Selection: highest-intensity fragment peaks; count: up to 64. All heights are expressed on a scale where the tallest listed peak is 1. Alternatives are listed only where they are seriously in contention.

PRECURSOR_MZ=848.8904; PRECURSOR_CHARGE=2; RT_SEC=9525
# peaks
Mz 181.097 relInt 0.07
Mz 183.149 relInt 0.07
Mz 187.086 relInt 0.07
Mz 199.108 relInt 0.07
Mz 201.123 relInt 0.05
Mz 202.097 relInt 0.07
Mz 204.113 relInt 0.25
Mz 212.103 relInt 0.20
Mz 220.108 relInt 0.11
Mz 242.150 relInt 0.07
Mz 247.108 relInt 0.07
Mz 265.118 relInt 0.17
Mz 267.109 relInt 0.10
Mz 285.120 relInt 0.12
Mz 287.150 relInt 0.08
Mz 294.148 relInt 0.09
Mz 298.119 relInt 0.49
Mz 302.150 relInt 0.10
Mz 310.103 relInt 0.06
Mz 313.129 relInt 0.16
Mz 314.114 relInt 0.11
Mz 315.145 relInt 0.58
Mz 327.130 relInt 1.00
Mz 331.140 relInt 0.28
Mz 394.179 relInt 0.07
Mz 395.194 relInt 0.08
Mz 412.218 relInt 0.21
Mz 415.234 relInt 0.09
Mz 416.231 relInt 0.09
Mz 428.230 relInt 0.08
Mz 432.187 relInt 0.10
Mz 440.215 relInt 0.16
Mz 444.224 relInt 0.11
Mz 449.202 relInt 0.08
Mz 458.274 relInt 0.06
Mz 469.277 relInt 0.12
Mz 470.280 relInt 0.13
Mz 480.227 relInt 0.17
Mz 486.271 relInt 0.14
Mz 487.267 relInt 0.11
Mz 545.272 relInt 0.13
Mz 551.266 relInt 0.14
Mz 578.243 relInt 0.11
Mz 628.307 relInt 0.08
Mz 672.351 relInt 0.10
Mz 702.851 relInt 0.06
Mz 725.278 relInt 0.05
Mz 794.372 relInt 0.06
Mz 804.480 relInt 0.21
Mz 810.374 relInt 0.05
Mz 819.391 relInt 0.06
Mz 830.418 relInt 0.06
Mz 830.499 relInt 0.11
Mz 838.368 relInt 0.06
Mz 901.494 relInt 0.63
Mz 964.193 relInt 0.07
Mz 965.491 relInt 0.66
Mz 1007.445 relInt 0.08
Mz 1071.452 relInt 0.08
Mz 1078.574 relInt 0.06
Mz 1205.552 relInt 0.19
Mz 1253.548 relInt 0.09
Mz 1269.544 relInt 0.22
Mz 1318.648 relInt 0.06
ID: WQLPTYSEM[Oxidation]LFEH (prob. 99%)
PTMs: oxidation on M9
Theoretical neutral mass: 1695.7603 Da
Mass error: +3.5 ppm
Matched intensity: 27%
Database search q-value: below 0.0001
From protein: Glutamine synthetase (glnA, Q8KCK4)
Species: Chlorobaculum tepidum
Neutral mass: 1695.766 Da
Residues the ladder does not order: W1-Q2, P4-T5, Y6-M9, E12-H13
Assignments: 267.109 -> y2-H2O; 285.120 -> y2; 287.150 -> a2; 298.119 -> b2-NH3; 315.145 -> b2; 428.230 -> b3; 432.187 -> y3; 449.202 -> PTYS internal; 545.272 -> y4; 578.243 -> PTYSE internal; 628.307 -> y5-CH4SO; 725.278 -> PTYSEM[Oxidation] internal; 1007.445 -> y8-CH4SO; 1071.452 -> y8; 1205.552 -> y10-CH4SO; 1269.544 -> y10
Looks chimeric with: EYPNDIPGFLAWM[Oxidation]K (2+), giving 294.148 -> y2; 480.227 -> y3; 551.266 -> y4; 965.491 -> y8; 1078.574 -> y9

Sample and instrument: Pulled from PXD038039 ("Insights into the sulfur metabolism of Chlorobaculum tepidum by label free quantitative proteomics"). Organism of origin: Chlorobaculum tepidum TLS. Sample conditions: material: whole cell lysate; time: 20 hours post incubation. Digestion enzyme: trypsin. Dissociation method: HCD.